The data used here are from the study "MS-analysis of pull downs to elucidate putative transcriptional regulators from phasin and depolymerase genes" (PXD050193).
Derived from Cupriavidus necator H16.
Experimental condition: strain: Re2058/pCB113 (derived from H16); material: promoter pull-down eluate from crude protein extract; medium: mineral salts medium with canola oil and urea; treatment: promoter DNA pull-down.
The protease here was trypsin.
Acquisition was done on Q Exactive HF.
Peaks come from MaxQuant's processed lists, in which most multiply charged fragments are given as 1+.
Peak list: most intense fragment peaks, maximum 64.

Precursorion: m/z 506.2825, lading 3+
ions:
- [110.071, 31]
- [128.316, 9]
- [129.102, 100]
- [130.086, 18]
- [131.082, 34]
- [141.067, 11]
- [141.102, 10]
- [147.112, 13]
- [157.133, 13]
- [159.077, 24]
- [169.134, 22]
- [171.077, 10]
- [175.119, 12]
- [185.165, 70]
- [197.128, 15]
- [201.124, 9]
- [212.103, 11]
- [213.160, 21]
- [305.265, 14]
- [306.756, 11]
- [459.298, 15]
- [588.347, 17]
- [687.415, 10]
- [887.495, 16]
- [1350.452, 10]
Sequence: VLASASTAEVE[Carbamidomethyl]VRK
Chance of being right: 35%
Alternative assignments: nothing close
Precursor neutral mass: 1515.826 Da
Matched peaks:
| m/z | ion |
|---|---|
| 129.102 | y1-H2O |
| 185.165 | a2 |
| 213.160 | b2 |
| 130.086 | y1-NH3 |
| 588.347 | y4 |
| 887.495 | y7 |
| 147.112 | y1 |
| 687.415 | y5 |